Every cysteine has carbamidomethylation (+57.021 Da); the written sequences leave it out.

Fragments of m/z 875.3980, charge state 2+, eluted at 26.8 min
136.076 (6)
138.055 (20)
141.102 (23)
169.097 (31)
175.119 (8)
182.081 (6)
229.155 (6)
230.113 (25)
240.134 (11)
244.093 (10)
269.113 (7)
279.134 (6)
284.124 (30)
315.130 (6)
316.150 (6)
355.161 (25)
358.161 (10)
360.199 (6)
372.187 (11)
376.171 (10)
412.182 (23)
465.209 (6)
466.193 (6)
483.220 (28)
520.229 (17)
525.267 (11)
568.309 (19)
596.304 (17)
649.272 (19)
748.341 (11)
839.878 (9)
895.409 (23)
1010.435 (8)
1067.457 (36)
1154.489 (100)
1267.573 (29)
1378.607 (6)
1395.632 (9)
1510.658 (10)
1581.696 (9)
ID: APADQISGDFVECANR [0.99]
PTMs: only the fixed ones
Elemental formula: C72H112N22O27S
Calculated monoisotopic mass: 1748.7788 Da
Precursor mass error: +1.5 ppm
Cleavages seen: 14 of 15
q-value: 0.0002
Measured neutral mass: 1748.781 Da
Residues the ladder does not order: A14-N15
Peak identities: 141.102 a2+ | 169.097 b2+ | 175.119 y1+ | 240.134 b3+ | 244.093 internal-DQ | 284.124 internal-PAD | 315.130 internal-ADQ | 355.161 b4+ | 360.199 y3+ | 412.182 internal-PADQ | 465.209 b5-H2O+ | 466.193 b5-NH3+ | 483.220 b5+ | 520.229 y4+ | 525.267 internal-PADQI | 568.309 a6+ | 596.304 b6+ | 649.272 y5+ | 748.341 y6+ | 839.878 y15++ | 895.409 y7+ | 1010.435 y8+ | 1067.457 y9+ | 1154.489 y10+ | 1267.573 y11+ | 1378.607 y12-NH3+ | 1395.632 y12+ | 1510.658 y13+ | 1581.696 y14+

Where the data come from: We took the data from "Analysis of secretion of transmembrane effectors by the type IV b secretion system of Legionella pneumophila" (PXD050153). Sample: Legionella pneumophila. Proteins were subjected to digestion with trypsin. Instrument: Q Exactive; fragmentation: HCD.